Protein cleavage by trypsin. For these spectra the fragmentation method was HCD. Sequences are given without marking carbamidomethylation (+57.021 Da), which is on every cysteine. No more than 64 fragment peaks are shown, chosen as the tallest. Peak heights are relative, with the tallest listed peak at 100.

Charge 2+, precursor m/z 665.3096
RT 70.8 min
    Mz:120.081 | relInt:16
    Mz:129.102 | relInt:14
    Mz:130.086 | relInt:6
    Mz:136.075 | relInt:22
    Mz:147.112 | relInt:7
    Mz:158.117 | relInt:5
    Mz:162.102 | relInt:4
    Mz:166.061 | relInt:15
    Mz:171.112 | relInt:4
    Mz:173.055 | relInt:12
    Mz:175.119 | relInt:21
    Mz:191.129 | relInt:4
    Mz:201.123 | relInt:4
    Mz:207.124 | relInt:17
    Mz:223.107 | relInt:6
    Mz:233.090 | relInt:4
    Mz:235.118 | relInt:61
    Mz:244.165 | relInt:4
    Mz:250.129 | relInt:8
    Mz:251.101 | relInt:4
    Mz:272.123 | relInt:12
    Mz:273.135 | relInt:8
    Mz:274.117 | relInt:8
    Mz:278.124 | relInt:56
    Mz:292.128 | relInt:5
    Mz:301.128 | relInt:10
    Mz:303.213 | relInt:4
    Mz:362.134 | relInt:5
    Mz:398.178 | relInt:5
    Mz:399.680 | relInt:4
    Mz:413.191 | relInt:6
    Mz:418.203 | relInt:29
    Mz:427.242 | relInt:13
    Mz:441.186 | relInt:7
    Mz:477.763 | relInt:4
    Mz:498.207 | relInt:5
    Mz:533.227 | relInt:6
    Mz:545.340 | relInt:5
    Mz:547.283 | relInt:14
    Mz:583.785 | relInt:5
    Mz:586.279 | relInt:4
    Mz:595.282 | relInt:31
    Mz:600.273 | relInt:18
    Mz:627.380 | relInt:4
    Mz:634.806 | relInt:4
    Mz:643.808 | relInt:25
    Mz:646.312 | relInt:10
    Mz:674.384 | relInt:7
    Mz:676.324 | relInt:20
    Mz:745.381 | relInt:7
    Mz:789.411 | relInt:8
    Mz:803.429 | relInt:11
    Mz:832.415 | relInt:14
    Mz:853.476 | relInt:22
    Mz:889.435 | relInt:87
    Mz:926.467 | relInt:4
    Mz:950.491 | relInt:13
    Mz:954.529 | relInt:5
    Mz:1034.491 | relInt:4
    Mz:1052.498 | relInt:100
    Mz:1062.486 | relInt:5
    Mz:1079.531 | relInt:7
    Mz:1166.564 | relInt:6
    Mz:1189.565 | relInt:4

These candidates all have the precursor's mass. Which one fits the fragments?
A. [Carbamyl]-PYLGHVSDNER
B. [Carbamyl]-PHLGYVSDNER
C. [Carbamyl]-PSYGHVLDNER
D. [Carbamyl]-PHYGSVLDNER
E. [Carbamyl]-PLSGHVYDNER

D, i.e. [Carbamyl]-PHYGSVLDNER. The counts of b and y ions that match are 5 for A, 7 for B, 7 for C, 13 for D and 6 for E.

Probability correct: 99%
Fragment annotation: 1052.498 y(9), 889.435 y(8), 278.124 b(2), 595.282 y(10)²⁺, 418.203 y(3), 136.075 immonium Y, 175.119 y(1), 832.415 y(7), 646.312 y(5), 301.128 internal-HY, 250.129 a(2), 273.135 internal-HY-CO, 441.186 b(3), 745.381 y(6), 533.227 y(4), 413.191 a(3), 498.207 b(4), 1189.565 y(10), 1034.491 y(9)-H2O, 586.279 y(10)-H2O²⁺